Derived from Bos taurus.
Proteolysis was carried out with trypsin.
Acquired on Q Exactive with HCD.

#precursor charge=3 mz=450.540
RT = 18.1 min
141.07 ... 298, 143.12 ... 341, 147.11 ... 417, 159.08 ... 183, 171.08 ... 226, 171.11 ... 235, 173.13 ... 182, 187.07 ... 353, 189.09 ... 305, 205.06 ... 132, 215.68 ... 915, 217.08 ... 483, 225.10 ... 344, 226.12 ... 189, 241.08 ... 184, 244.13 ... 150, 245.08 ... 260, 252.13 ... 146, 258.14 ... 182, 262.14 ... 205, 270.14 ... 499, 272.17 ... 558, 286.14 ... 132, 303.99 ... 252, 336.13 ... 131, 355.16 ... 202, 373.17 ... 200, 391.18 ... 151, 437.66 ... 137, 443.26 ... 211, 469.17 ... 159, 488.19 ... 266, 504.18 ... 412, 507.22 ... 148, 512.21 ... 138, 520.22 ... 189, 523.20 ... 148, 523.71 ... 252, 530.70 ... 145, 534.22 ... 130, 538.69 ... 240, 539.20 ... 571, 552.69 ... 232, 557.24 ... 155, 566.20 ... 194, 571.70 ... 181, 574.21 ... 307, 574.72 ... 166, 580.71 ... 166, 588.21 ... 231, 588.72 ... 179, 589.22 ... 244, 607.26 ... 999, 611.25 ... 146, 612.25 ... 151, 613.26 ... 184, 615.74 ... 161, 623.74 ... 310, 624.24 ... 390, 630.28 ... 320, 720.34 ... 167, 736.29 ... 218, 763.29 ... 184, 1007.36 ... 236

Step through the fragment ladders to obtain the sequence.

The precursor at m/z 450.540, charge 3+, has a neutral mass of 1348.598 Da.

y-ion series, C-terminus onward, starting at 19.018 (water plus a proton):
y1 147.11: +128.09 = K
y2 262.14: +115.03 = D
y3 391.18: +129.04 = E
y4 520.22: +129.04 = E
y5 607.26: +87.04 = S
y6 720.34: +113.08 = L/I
Beyond the last y ion, up to the whole peptide (MH+): 629.27 = a gap, not read here

The b ladder begins at 1.007 (a proton) and is read from the N-terminus:
b2 244.13: +243.12 = a gap that may be D + K, or R + S (this step gives no order)
b3 373.17: +129.04 = E
b5 630.28: +257.11 = a gap that may be A + W, or E + Q (this step gives no order)

Partial sequence: [gap 243.12]E[gap 257.11]LSEEDK. Mass does not tell L from I, so L stands for either.

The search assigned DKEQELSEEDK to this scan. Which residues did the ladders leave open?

The gap of 243.12 is DK, calculated 243.122.
The gap of 257.11 is QE, calculated 257.101.
Whole peptide: calculated 1348.599 Da, measured 1348.598.

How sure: very high
Annotated peaks: 147.11 (y1) | 226.12 (b2-H2O) | 244.13 (b2) | 262.14 (y2) | 355.16 (b3-H2O) | 373.17 (b3) | 391.18 (y3) | 520.22 (y4) | 607.26 (y5) | 612.25 (b5-H2O) | 630.28 (b5) | 720.34 (y6)